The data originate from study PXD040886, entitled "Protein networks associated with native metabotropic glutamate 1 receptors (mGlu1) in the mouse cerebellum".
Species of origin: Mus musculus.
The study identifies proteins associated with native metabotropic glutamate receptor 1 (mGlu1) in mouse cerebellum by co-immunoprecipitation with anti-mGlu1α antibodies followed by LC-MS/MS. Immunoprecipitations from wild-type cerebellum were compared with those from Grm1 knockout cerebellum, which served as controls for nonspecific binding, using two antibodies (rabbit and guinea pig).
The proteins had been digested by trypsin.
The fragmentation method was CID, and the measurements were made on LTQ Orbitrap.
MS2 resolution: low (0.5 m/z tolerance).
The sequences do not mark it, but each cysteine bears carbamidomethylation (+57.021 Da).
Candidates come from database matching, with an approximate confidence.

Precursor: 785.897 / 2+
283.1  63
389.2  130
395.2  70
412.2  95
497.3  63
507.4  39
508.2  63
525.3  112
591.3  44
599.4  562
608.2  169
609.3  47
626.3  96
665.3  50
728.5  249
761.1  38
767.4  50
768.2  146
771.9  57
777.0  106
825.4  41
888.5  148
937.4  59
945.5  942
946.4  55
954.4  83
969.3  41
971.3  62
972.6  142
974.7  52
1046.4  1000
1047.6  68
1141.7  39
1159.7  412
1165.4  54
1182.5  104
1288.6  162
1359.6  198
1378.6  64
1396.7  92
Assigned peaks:
389.2: y3 +TIR
599.4: y5 +PI
728.5: y6 +E
888.5: y7 +C
945.5: y8 +G
1046.4: y9 +T
1159.7: y10 +L
1288.6: y11 +E
1359.6: y12 +A
283.1: b3 +PNA
412.2: b4 +E
525.3: b5 +L
626.3: b6 +T
972.6: b9 +GCE
1182.5: b11 +PI
1396.7: b13 +TI
1141.7: y10-H2O
395.2: b4-NH3
507.4: b5-H2O
508.2: b5-NH3
608.2: b6-H2O
665.3: b7-H2O
825.4: b8-H2O
954.4: b9-H2O
1378.6: b13-H2O
497.3: a5
777.0: precursor-H2O 2+
946.4: y8 iso1
1047.6: y9 iso1
Sequence: PNAELTGCEPITIR
Probability: 99%
Next best: none in contention
Formula: C66H111N19O23S
Calculated monoisotopic mass: 1569.7821 Da
Intensity explained: 89%
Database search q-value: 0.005